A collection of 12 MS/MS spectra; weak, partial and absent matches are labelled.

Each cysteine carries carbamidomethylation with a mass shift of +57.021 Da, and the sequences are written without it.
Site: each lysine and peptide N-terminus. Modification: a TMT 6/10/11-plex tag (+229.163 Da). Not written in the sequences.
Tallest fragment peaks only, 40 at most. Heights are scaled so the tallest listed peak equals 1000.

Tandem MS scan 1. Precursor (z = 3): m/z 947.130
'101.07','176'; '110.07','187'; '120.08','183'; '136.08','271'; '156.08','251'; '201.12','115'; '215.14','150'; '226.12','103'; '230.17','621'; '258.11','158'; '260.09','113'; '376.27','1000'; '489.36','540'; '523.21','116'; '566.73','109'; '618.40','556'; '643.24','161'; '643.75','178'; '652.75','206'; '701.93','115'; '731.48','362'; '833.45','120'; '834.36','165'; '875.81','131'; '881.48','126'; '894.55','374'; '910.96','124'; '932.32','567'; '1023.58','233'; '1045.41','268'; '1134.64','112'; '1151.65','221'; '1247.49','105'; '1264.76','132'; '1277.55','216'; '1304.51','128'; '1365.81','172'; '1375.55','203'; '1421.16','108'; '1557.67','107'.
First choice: S[Phospho]MDSSDLSDGAVTLQEYLELK - 65% or SMDS[Phospho]SDLSDGAVTLQEYLELK - 20% or SMDSS[Phospho]DLSDGAVTLQEYLELK - 10%
Neutral mass: 2838.368 Da
Assignments for the first candidate: 101.07 imm Q, 136.08 imm Y, 201.12 LS internal, 215.14 TL internal, 230.17 intact tag, 258.11 QE internal, 260.09 SDG internal, 376.27 y1, 489.36 y2, 618.40 y3, 643.24 b3, 731.48 y4, 834.36 b6-98, 894.55 y5, 932.32 b6, 1023.58 y6, 1045.41 b7, 1134.64 y7-17, 1151.65 y7, 1247.49 b9, 1264.76 y8, 1277.55 b11-98, 1304.51 b10, 1375.55 b11

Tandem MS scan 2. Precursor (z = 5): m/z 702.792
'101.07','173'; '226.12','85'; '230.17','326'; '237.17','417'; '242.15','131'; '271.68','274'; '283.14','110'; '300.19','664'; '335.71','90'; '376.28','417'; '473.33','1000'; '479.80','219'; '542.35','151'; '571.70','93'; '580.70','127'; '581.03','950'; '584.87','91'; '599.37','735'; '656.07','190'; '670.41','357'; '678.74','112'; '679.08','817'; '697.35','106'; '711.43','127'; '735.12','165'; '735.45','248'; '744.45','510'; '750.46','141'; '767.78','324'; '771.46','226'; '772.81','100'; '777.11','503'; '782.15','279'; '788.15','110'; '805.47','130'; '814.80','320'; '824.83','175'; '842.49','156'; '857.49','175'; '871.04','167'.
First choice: ELEKPIQSKPQS[Phospho]PVIQATAGS[Phospho]PK - 98%
PTMs: phosphorylation on S12 and phosphorylation on S21 | Cleavages seen: 10 of 22 | Neutral mass: 3508.924 Da
Assignments: 101.07 imm Q, 226.12 PQ internal, 230.17 intact tag, 237.17 y2^2, 242.15 IQ internal, 271.68 y3-98^2, 300.19 y4-98^2, 335.71 y5-98^2, 376.28 y1, 473.33 y2, 479.80 b4^2, 542.35 y3-98, 581.03 b9^3, 584.87 b6^2, 599.37 y4-98, 656.07 b11^3, 670.41 y5-98, 697.35 y4, 771.46 y6-98, 777.11 b14^3, 814.80 b15^3, 842.49 y7-98, 857.49 b16^3, 871.04 b9^2

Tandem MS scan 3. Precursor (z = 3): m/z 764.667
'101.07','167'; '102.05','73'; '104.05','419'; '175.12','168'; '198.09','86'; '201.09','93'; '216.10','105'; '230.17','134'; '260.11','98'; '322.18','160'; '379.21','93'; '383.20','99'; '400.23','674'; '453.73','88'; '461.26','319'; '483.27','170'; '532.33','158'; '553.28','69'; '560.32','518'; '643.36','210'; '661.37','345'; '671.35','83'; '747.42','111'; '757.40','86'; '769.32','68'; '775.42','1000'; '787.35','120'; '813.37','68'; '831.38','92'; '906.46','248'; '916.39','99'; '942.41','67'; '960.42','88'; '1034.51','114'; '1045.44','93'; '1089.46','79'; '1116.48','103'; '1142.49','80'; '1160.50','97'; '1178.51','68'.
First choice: SGSVTNMQAEECSTT[Phospho]PQR - 95%
PTMs: phosphorylation on T15 | Cleavages seen: 9 of 17 | Neutral mass: 2290.979 Da
Assignments: 101.07 imm Q, 102.05 imm E, 104.05 imm M, 175.12 y1, 198.09 TN-18 internal, 201.09 AE internal, 216.10 TN internal, 230.17 intact tag, 260.11 MQ internal, 383.20 y3-17, 400.23 y3, 461.26 b3, 483.27 y4-98, 532.33 a4, 560.32 b4, 643.36 b5-18, 661.37 b5, 671.35 y6-98, 747.42 a6, 757.40 b6-18, 769.32 y6, 775.42 b6, 831.38 y7-98, 906.46 b7, 960.42 y8-98, 1034.51 b8, 1089.46 y9-98, 1160.50 y10-98

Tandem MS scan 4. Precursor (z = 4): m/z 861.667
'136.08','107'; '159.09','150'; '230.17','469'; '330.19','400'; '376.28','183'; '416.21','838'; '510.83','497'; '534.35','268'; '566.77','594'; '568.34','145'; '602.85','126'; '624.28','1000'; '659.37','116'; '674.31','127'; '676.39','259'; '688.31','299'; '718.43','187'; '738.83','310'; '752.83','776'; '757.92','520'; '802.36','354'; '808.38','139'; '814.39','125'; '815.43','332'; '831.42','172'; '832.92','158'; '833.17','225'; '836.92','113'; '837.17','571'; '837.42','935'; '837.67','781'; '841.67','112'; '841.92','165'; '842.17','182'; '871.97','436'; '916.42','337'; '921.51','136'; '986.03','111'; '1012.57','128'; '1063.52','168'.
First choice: GRTDGDWDDQEVLDYFS[Phospho]DKESAK - 99%
PTMs: phosphorylation on S17 | Cleavages seen: 12 of 22 | Neutral mass: 3442.639 Da
Assignments: 136.08 imm Y, 159.09 imm W, 230.17 intact tag, 330.19 b4^2, 376.28 y1, 416.21 b6^2, 510.83 y5^2, 534.35 y3, 566.77 b8^2, 568.34 y6^2, 602.85 y7-98^2, 624.28 b9^2, 659.37 b4, 676.39 y8-98^2, 688.31 b10^2, 752.83 b11^2, 757.92 y9-98^2, 802.36 b12^2, 814.39 b6-17, 815.43 y10-98^2, 831.42 b6, 837.17 precursor-98^4, 837.42 precursor-98^4 iso1, 837.67 precursor-98^4 iso2, 871.97 y11-98^2, 916.42 b14^2, 921.51 y12-98^2, 986.03 y13-98^2

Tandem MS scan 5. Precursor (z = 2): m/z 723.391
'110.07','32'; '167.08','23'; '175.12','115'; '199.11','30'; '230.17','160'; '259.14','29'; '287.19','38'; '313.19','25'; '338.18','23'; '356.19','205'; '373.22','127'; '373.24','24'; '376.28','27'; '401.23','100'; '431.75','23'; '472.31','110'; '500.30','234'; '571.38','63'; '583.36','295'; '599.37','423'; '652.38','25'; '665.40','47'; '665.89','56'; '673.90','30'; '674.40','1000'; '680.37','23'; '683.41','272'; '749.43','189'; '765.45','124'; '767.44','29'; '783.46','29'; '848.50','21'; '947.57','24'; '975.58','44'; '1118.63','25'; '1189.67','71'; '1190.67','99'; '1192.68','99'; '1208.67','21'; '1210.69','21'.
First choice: GNVVPS[Phospho]PLPTR - 99%
PTMs: phosphorylation on S6 | Cleavages seen: 7 of 10 | Neutral mass: 1444.767 Da
Assignments: 175.12 y1, 199.11 PT internal, 230.17 intact tag, 259.14 y2-17, 287.19 b1, 313.19 NVV internal, 356.19 y3-17, 373.22 y3, 373.24 a2, 401.23 b2, 472.31 a3, 500.30 b3, 571.38 a4, 583.36 y5, 599.37 b4, 652.38 y6-98, 674.40 precursor-98^2, 749.43 y7-98, 765.45 b6-98, 848.50 y8-98, 947.57 y9-98, 975.58 b8-98

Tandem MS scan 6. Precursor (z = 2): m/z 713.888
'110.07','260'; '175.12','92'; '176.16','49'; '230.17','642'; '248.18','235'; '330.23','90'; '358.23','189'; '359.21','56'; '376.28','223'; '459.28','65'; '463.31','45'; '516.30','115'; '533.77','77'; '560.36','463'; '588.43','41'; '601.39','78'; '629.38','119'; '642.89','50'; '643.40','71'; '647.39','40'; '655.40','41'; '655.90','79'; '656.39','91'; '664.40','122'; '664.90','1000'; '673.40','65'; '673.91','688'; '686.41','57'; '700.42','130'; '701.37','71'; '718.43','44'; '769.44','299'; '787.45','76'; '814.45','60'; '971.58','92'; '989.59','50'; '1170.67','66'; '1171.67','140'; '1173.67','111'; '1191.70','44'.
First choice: QTGIGT[Phospho]PSK - 99%
PTMs: phosphorylation on T6 | Cleavages seen: 8 of 8 | Neutral mass: 1425.761 Da
Assignments: 230.17 intact tag, 330.23 a1, 358.23 b1, 376.28 y1, 459.28 b2, 463.31 y2, 516.30 b3, 560.36 y3, 601.39 a4, 629.38 b4, 643.40 y4-98, 664.90 precursor-98^2, 686.41 b5, 700.42 y5-98, 769.44 b6-98, 971.58 y8-98

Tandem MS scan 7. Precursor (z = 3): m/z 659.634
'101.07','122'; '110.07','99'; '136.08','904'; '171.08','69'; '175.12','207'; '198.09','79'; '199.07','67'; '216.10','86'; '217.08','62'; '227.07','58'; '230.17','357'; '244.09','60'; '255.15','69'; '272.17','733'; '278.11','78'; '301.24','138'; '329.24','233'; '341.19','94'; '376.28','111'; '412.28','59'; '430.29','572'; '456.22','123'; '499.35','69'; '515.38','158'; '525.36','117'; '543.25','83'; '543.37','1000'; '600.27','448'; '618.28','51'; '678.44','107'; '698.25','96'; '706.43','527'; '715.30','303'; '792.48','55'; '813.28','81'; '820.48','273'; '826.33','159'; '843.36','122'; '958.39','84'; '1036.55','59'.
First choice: VTLYNTDQDGSDS[Phospho]PR - 99%
PTMs: phosphorylation on S13 | Cleavages seen: 10 of 14 | Neutral mass: 1975.880 Da
Assignments: 101.07 imm Q, 136.08 imm Y, 175.12 y1, 198.09 NT-18 internal, 199.07 TD-18 internal, 216.10 NT internal, 217.08 TD internal, 230.17 intact tag, 244.09 DQ internal, 255.15 y2-17, 272.17 y2, 278.11 YN internal, 301.24 a1, 329.24 b1, 341.19 y3-98, 412.28 b2-18, 430.29 b2, 456.22 y4-98, 515.38 a3, 525.36 b3-18, 543.25 y5-98, 543.37 b3, 600.27 y6-98, 678.44 a4, 698.25 y6, 706.43 b4, 715.30 y7-98, 792.48 a5, 813.28 y7, 820.48 b5, 843.36 y8-98, 958.39 y9-98, 1036.55 b7

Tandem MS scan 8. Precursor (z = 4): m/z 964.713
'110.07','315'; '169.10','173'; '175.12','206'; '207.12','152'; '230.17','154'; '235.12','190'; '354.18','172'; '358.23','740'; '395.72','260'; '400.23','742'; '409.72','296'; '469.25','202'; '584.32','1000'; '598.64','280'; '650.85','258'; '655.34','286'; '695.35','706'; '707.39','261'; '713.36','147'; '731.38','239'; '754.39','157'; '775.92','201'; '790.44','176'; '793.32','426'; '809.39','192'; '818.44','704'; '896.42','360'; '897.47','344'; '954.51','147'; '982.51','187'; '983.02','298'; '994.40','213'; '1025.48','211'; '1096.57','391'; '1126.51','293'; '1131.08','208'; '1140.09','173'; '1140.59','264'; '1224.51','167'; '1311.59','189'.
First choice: QPEPHPGSLQLHQDLGLDSPAGQTESNPES[Phospho]PQR - 99%
PTMs: phosphorylation on S30 | Cleavages seen: 14 of 32 | Neutral mass: 3854.823 Da
Assignments: 110.07 imm H, 169.10 PA internal, 175.12 y1, 207.12 PH-28 internal, 230.17 intact tag, 235.12 PH internal, 354.18 PAGQ internal, 358.23 b1, 400.23 y3, 409.72 b5^2, 469.25 y4-98, 584.32 b3, 598.64 b14^3, 650.85 b10^2, 655.34 b16^3, 695.35 y6-98, 707.39 b11^2, 731.38 b18^3, 775.92 b12^2, 790.44 a5, 793.32 y6, 809.39 y7-98, 818.44 b5, 896.42 y8-98, 897.47 b14^2, 954.51 b7-18, 982.51 b16^2, 983.02 b16^2 iso1, 994.40 y8, 1096.57 b18^2, 1126.51 y10-98, 1131.08 b19-18^2, 1140.09 b19^2, 1140.59 b19^2 iso1, 1311.59 y12-98

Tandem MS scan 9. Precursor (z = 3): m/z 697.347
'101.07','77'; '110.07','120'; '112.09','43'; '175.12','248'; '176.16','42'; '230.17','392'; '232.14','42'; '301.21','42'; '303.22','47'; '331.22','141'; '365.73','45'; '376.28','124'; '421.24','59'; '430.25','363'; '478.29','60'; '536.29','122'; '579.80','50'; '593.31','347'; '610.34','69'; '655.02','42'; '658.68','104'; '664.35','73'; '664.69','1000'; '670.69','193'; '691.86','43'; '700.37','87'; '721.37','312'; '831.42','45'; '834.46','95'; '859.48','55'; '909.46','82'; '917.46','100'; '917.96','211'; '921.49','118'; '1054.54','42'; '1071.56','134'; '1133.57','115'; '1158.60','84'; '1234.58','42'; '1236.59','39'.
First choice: TFDQLSPDES[Phospho]KER - 99%
PTMs: phosphorylation on S10 | Cleavages seen: 8 of 12 | Neutral mass: 2089.019 Da
Assignments: 101.07 imm Q, 112.09 imm R-17, 175.12 y1, 230.17 intact tag, 303.22 a1, 331.22 b1, 365.73 y4-98^2, 430.25 y5-98^2, 478.29 b2, 536.29 y7-98^2, 579.80 y8-98^2, 593.31 b3, 664.69 precursor-98^3, 700.37 y10-98^2, 721.37 b4, 831.42 y12-98^2, 834.46 b5, 859.48 y5-98, 921.49 b6, 1071.56 y7-98, 1133.57 b8, 1158.60 y8-98

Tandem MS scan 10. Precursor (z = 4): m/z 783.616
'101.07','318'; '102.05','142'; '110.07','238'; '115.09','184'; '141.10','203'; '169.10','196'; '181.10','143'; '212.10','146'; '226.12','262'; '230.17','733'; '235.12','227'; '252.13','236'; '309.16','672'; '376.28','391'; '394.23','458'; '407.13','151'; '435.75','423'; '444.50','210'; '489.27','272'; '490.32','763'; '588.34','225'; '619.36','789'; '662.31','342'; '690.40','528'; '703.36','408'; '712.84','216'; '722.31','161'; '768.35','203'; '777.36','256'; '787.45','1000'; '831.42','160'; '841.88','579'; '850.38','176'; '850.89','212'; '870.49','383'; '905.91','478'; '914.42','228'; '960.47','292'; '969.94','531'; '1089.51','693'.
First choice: MQVDQEEPHTEEQQPQT[Phospho]PAENK - 99%
PTMs: phosphorylation on T17 | Cleavages seen: 17 of 21 | Neutral mass: 3130.435 Da
Assignments: 101.07 imm Q, 102.05 imm E, 110.07 imm H, 141.10 PA-28 internal, 169.10 PA internal, 226.12 QP internal, 230.17 intact tag, 235.12 PH internal, 376.28 y1, 394.23 y5^2, 407.13 PQT[Phospho] internal, 435.75 y6-98^2, 489.27 b2, 490.32 y2, 588.34 b3, 619.36 y3, 662.31 b9^2, 690.40 y4, 703.36 b4, 712.84 b10^2, 722.31 PHTEEQ internal, 768.35 b11-18^2, 777.36 b11^2, 787.45 y5, 831.42 b5, 841.88 b12^2, 870.49 y6-98, 905.91 b13^2, 960.47 b6, 969.94 b14^2, 1089.51 b7

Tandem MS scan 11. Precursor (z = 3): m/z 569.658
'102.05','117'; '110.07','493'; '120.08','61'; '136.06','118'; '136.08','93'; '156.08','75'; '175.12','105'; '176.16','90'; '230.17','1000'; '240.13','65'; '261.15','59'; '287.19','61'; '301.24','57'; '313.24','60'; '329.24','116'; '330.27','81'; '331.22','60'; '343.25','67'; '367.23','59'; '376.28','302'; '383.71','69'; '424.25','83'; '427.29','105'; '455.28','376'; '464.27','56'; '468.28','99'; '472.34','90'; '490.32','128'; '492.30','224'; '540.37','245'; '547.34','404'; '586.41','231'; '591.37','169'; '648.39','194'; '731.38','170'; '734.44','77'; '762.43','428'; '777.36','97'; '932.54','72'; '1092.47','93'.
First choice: VYVGNLGNNGNK - 99%
PTMs: only the fixed ones | Cleavages seen: 9 of 11 | Neutral mass: 1705.952 Da
Assignments: 136.08 imm Y, 230.17 intact tag, 301.24 a1, 329.24 b1, 376.28 y1, 490.32 y2, 492.30 b2, 547.34 y3, 591.37 b3, 648.39 b4, 734.44 a5, 762.43 b5, 932.54 b7

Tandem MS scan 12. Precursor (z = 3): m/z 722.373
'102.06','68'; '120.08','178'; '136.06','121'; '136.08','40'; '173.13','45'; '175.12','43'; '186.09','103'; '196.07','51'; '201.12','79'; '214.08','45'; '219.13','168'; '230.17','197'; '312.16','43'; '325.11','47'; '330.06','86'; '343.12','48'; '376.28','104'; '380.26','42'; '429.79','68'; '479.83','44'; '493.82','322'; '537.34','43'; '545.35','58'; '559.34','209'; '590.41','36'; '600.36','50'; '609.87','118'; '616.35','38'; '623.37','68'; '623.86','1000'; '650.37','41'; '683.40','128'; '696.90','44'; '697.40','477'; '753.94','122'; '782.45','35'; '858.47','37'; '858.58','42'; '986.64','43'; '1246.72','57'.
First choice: KATVQMEFLGS[Phospho]SETV - 55% or KATVQMEFLGSS[Phospho]ETV - 40%
Neutral mass: 2164.097 Da
Assignments for the first candidate: 102.06 imm E, 120.08 imm F, 201.12 y2-18, 219.13 y2, 230.17 intact tag, 380.26 b3^2, 429.79 b4^2, 493.82 b5^2, 559.34 b6^2, 623.86 b7^2, 697.40 b8^2, 753.94 b9^2, 782.45 b10^2, 858.58 b4, 986.64 b5, 1246.72 b7

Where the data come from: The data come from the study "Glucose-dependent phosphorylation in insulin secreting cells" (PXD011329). The sample originates from Rattus norvegicus. The study asks how glucose stimulation changes protein phosphorylation and kinase activity over time in insulin-secreting rat beta-cells. INS-1E cells were exposed to high glucose (16.7 mM) or kept at low glucose (2.5 mM) for 5, 30 and 60 min. Samples were TMT10plex-multiplexed, so each run holds several conditions, and both phospho-enriched and non-enriched fractions were analysed. RIPA lysis, TCEP reduction, iodoacetamide alkylation, methanol/chloroform precipitation, trypsin/LysC digestion, TMT10plex labelling and pooling, TiO2 phosphopeptide enrichment; nano RP-LC MS/MS on an LTQ Orbitrap Elite with C18 PepMap columns. The protease used was trypsin. Mass spectrometer used: LTQ Orbitrap Elite.